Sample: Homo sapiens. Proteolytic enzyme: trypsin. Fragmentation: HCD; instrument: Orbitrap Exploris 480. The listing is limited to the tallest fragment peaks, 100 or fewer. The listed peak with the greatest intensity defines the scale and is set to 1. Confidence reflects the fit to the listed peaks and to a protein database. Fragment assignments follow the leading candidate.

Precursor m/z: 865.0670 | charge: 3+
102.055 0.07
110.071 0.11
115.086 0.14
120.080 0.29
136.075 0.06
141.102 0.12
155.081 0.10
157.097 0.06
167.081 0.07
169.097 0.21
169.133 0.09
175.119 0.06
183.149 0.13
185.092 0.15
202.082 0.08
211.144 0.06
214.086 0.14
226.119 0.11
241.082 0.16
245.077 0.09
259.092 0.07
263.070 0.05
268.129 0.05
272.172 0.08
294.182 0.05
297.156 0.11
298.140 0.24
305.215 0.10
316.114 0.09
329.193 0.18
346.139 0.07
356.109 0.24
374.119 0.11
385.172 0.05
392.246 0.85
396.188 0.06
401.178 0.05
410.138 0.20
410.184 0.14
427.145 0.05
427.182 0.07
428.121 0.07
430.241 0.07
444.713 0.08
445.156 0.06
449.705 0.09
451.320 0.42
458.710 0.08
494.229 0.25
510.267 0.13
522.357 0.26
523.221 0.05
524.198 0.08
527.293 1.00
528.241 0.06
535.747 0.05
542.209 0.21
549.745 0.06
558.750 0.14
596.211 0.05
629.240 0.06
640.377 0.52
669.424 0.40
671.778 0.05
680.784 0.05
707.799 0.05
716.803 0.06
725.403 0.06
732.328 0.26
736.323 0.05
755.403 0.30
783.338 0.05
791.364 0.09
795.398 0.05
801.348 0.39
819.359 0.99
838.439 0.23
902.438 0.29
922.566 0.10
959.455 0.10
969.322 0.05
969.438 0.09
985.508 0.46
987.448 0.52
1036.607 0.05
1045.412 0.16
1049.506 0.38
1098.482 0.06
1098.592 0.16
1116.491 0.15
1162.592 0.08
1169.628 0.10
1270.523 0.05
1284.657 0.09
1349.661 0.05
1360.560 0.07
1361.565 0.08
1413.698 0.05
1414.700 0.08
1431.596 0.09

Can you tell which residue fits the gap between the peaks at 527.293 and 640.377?
Observed difference: 113.084. Matching residue: leucine or isoleucine (L/I). Residue mass: 113.084.

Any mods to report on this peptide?
Yes, this peptide carries a TMTpro tag on the N-terminus, phosphorylation on Y3 and oxidation on M13.

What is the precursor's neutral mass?
2592.179 Da, from (m/z − 1.00728) × 3.

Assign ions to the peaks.
175.119 (y1 +R) | 272.172 (y2 +P) | 329.193 (y3 +G) | 430.241 (y4 +T) | 527.293 (y5 +P) | 640.377 (y6 +L) | 755.403 (y7 +D) | 902.438 (y8 +M[+15.9949]) | 1049.506 (y9 +F) | 1162.592 (y10 +L) | 392.246 (b1 +[+304.2071]-S) | 732.328 (b3 +PY[+79.9663]) | 819.359 (b4 +S) | 987.448 (b6 +PA) | 1116.491 (b7 +E) | 1360.560 (b9 +ED) | 1431.596 (b10 +A) | 510.267 (y5-NH3) | 838.439 (y8-CH4SO) | 985.508 (y9-CH4SO) | 1098.592 (y10-CH4SO) | 1169.628 (y11-CH4SO) | 1284.657 (y12-CH4SO) | 1413.698 (y13-CH4SO) | 801.348 (b4-H2O) | 969.438 (b6-H2O) | 1098.482 (b7-H2O) | 791.364 (a4) | 959.455 (a6) | 141.102 (PA-CO internal) | 155.081 (GP internal) | 157.097 (SP-CO internal) | 167.081 (SP-H2O internal) | 169.097 (PA internal) | 183.149 (LP-CO internal) | 185.092 (SP internal) | 211.144 (LP internal) | 241.082 (EE-H2O internal) | 245.077 (ED internal) | 259.092 (EE internal) | 263.070 (M[+15.9949]D internal) | 298.140 (PAE internal) | 316.114 (EDA internal) | 356.109 (EED-H2O internal) | 374.119 (EED internal) | 385.172 (SPAE internal) | 410.138 (FM[+15.9949]D internal) | 427.182 (PAEE internal) | 428.121 (PY[+79.9663]S internal) | 445.156 (AEED internal) | 523.221 (LFM[+15.9949]D internal) | 542.209 (PAEED internal) | 596.211 (PY[+79.9663]SPA internal) | 102.055 (imm E) | 120.080 (imm F) | 136.075 (imm Y) | 305.215 (whole tag) | 1361.565 (b9 isotope) | 1414.700 (y13-CH4SO isotope)

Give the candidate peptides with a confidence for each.
[+304.2071]-SPY[+79.9663]SPAEEDALFM[+15.9949]DLPTGPR - 99%

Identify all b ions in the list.
b1, b3, b4, b6, b7, b9 and b10.

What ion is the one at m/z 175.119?
m/z 175.119 = y1; the last residue (R), charge 1+.